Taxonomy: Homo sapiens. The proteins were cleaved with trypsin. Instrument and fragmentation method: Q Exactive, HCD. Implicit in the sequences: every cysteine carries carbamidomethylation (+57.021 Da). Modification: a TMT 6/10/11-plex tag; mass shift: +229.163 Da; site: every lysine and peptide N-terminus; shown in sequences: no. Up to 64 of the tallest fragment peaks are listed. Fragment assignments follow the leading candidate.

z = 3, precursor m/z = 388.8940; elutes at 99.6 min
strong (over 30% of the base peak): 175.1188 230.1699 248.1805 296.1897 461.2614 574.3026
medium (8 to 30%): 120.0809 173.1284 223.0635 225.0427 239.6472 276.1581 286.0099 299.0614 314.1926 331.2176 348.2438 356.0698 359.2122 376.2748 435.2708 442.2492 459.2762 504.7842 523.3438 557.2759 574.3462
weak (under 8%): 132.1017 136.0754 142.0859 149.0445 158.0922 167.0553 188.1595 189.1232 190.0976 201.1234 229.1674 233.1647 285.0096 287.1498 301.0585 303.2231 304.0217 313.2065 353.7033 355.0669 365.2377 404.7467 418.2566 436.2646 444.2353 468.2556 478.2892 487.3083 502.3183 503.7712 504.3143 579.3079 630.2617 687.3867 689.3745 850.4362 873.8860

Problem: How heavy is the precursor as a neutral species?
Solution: 1163.660 Da, from (m/z − 1.00728) × 3.

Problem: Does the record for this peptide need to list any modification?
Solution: No reportable modification.

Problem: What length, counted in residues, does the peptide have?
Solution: The peptide has 7 residues.

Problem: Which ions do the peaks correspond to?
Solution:
tag ion	230.1699
y4++	296.1897
b3	574.3026
y1	175.1188
y3-NH3	461.2614
immonium F	120.0809
b1	331.2176
b2	459.2762
b3-NH3	557.2759
y4-NH3	574.3462
y3++	239.6472
y2-NH3	314.1926
b2-NH3	442.2492
b4	687.3867
a1	303.2231
y5-NH3	689.3745
y1-NH3	158.0922
y2-H2O	313.2065
y3	478.2892
y5++	353.7033

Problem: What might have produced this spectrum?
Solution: TQDLFRR
P(correct): 0.98